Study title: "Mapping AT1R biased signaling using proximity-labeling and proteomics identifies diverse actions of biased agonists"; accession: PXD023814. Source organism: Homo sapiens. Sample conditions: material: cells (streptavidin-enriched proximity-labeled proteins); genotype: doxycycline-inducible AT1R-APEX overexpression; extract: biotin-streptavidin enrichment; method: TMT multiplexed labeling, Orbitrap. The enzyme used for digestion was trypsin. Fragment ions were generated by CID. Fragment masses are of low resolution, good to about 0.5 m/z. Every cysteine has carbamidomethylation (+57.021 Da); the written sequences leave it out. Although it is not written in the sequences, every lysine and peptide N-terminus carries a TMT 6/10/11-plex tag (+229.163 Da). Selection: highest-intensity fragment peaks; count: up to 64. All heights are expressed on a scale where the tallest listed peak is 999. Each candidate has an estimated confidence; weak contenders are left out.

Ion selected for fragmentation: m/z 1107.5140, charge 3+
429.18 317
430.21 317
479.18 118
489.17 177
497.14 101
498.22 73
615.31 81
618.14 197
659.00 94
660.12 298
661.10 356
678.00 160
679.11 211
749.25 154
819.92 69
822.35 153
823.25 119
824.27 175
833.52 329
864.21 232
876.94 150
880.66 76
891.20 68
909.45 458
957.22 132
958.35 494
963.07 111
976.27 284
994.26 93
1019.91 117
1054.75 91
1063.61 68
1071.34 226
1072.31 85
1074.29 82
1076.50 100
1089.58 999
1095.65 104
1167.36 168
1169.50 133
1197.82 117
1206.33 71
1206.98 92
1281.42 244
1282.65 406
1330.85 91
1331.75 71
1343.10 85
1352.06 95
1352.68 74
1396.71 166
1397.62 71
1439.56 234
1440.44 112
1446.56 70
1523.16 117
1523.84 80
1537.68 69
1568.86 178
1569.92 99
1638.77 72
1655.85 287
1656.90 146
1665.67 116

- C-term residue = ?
  Arginine, written R.

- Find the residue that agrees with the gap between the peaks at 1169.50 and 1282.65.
  Between the peaks lies a gap of 113.15, matching leucine or isoleucine (L/I), for which the residue mass is 113.08.

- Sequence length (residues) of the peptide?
  The peptide has 29 residues.

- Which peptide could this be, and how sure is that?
  VTPPPTSPYLNGDSPESANGDMDMENVTR
Certainty: very strong, 99%

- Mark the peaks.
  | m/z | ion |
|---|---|
| 489.17 | y4 |
| 618.14 | y5 |
| 749.25 | y6 |
| 822.35 | b6 |
| 824.27 | y15-H2O(2+) |
| 833.52 | y15(2+) |
| 864.21 | y7 |
| 876.94 | y16(2+) or b15(2+) |
| 909.45 | b7 |
| 963.07 | y18(2+) |
| 1019.91 | y19(2+) |
| 1076.50 | y20(2+) |
| 1167.36 | y10 |
| 1169.50 | b9 |
| 1206.98 | y22(2+) |
| 1281.42 | y11 |
| 1282.65 | b10 |
| 1343.10 | b24-H2O(2+) |
| 1352.06 | b24(2+) |
| 1396.71 | b11 |
| 1439.56 | y13 |
| 1440.44 | y13 13C |
| 1446.56 | y27(2+) |
| 1523.16 | b27(2+) |
| 1568.86 | b13 |
| 1569.92 | b13 13C |
| 1638.77 | b14-NH3 |
| 1655.85 | b14 |
| 1656.90 | b14 13C |
| 1665.67 | y15 |

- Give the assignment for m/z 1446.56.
  Identity of m/z 1446.56: y27(2+) - the last 27 residues (PPPTSPYLNGDSPESANGDMDMENVTR), charge 2+.

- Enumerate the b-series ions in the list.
  b6, b7, b9, b10, b11, b13, b14, b24 and b27.

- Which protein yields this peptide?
  Peripheral plasma membrane protein CASK (CASK, O14936), residues 459 to 487.